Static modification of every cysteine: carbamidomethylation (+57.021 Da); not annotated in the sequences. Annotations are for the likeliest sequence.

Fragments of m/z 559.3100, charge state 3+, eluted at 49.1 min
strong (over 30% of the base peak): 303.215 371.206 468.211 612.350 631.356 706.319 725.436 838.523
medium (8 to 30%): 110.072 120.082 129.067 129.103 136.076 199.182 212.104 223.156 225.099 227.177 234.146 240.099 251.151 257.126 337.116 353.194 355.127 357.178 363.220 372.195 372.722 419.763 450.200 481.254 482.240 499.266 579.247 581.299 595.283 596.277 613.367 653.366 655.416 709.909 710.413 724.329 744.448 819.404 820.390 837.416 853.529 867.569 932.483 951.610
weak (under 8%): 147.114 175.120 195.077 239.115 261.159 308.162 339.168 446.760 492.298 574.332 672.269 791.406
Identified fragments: 147.114: y1 +K, 234.146: y2 +S, 371.206: y3 +H, 499.266: y4 +Q, 612.350: y5 +L, 725.436: y6 +L, 363.220: y6 2+, 838.523: y7 +L, 419.763: y7 2+, 951.610: y8 +I, 240.099: b2 +(pyro)-QQ, 468.211: b4 +LD, 129.103: y1-H2O, 353.194: y3-H2O, 481.254: y4-H2O, 482.240: y4-NH3, 653.366: y11-H2O 2+, 709.909: y12-H2O 2+, 450.200: b4-H2O, 579.247: b5-H2O, 820.390: b7-H2O, 212.104: a2, 199.182: internal IL-CO, 225.099: internal HS, 227.177: internal IL, 357.178: internal QLD, 492.298: internal LLQH, 110.072: immonium H, 710.413: y12-H2O 2+ iso1
Plausible peptides:
#1 (pyro)-QQLDEQILLLQHSK | secure, 98%
Modified residues: cyclisation to pyroglutamate on the N-terminus | Formula: C74H122N20O24 | Calculated monoisotopic mass: 1674.8941 Da | Matched intensity: 55% | Backbone bonds with an ion: 10 of 13 | Protein: PALM2-AKAP2 fusion protein (PALM2AKAP2, Q9Y2D5) | Protein's organism: Homo sapiens | Order taken from the database: Q1-Q2, L3-D4, E5-Q6

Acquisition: Taxonomy: Homo sapiens. The proteins were cleaved with trypsin. Method used for fragmentation: HCD.